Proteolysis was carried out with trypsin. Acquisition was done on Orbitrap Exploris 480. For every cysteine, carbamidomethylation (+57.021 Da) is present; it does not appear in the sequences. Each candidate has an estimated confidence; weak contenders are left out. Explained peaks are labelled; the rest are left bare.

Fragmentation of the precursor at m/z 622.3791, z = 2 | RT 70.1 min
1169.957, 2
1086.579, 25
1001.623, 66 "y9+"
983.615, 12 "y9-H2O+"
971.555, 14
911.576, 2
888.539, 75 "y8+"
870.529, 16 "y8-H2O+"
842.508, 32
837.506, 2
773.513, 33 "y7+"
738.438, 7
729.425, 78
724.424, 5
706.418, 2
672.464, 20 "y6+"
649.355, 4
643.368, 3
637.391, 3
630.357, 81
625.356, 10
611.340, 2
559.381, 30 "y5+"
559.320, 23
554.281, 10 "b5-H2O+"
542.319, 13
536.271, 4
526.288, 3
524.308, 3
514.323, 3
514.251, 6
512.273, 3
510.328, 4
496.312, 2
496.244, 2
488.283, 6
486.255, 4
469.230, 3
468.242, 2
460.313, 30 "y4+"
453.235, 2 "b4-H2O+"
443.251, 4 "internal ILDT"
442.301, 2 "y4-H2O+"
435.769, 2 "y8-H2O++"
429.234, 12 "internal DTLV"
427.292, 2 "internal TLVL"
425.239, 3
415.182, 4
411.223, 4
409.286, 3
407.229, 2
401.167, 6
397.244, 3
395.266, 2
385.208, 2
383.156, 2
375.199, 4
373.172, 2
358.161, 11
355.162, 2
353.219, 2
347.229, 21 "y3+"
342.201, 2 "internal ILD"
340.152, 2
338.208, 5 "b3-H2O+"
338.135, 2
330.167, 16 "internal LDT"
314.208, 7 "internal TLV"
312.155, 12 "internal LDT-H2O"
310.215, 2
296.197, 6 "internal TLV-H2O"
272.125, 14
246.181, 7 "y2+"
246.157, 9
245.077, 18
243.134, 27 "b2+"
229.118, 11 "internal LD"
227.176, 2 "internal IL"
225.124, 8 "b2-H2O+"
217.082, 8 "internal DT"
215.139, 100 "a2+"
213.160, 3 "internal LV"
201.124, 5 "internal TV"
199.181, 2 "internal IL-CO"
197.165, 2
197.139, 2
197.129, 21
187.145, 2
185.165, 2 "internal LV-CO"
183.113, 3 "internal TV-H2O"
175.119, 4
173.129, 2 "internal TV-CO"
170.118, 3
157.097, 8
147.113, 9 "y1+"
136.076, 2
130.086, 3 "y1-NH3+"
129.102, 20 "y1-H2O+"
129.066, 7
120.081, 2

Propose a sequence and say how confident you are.
EILDTLVLTVK
Estimated confidence: near certain, 99%
Lower-ranked matches: none in contention